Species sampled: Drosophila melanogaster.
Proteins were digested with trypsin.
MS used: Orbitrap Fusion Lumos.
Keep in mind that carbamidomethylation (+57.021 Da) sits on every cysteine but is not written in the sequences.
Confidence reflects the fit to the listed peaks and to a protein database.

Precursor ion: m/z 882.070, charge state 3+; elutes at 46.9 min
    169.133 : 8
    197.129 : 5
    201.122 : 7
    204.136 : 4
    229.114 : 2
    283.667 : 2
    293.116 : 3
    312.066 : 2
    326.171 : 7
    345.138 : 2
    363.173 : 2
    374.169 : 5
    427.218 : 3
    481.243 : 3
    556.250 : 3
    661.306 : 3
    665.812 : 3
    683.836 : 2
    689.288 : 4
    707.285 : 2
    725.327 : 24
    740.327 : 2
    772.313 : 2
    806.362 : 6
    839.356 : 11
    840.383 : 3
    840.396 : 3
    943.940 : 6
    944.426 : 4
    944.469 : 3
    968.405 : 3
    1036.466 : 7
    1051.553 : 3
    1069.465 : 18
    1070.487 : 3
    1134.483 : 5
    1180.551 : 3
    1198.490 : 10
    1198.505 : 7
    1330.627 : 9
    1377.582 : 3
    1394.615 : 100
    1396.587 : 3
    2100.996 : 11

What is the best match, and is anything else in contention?
EVYEGEVTELTPVETENPM(ox)GGYGK
Probability correct: 0.99

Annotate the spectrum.
- y2, 204.136
- y5, 481.243
- y7, 725.327
- y7^2, 363.173
- y8, 839.356
- y9, 968.405
- y10, 1069.465
- y11, 1198.505
- y13, 1394.615
- b2, 229.114
- b6, 707.285
- b7, 806.362
- b9, 1036.466
- y13-CH4SO, 1330.627
- y13-NH3, 1377.582
- b3-H2O, 374.169
- b6-H2O, 689.288
- a2, 201.122
- int. PV-CO, 169.133
- int. PV, 197.129
- int. YE, 293.116
- int. PVE, 326.171
- int. TEN, 345.138
- int. TPVE, 427.218

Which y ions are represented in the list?
y2, y5, y7, y8, y9, y10, y11 and y13.

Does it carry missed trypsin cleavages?
None were missed.